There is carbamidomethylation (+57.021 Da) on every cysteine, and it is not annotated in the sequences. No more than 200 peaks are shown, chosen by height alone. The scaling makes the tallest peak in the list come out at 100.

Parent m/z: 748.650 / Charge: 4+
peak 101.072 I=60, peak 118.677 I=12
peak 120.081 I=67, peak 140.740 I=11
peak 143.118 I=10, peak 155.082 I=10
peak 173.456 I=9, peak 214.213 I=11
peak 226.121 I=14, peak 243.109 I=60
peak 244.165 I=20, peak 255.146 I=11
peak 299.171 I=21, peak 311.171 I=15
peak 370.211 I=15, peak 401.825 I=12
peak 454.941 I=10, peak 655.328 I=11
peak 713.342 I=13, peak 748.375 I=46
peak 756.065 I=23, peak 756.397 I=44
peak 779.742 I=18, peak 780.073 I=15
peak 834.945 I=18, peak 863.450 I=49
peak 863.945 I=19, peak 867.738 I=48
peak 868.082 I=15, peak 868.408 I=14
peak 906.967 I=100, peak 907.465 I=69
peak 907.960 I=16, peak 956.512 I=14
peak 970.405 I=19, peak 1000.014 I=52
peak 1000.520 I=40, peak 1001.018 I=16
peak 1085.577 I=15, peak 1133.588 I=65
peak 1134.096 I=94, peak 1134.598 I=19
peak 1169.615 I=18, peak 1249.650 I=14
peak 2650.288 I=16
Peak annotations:
101.072: immonium Q
120.081: immonium F
155.082: internal PG
226.121: internal PQ
243.109: b3
244.165: y2
299.171: internal GQI
370.211: internal GLQA
756.065: y23^3
756.397: y23^3 M+1
779.742: y24^3
780.073: y24^3 M+1
834.945: y16^2
863.450: y17^2
863.945: y17^2 M+1
906.967: y18^2
907.465: y18^2 M+1
907.960: y18^2 M+2
956.512: y19^2
1000.014: y20^2
1000.520: y20^2 M+1
1001.018: y20^2 M+2
1133.588: y23^2
1134.096: y23^2 M+1
1134.598: y23^2 M+2
Rank 1: GGQIGLQAPGLSVSGPQGHLESGSGKVTFPK selected as M+1
How sure: likely
Competing matches: GGQIGLQ(deam)APGLSVSGPQGHLESGSGKVTFPK - unlikely
Protein's organism: Homo sapiens

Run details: Taxonomy: Homo sapiens. Experimental condition: strain: HEK293; material: cells; fraction: 14. The protease here was trypsin. The fragmentation method was HCD.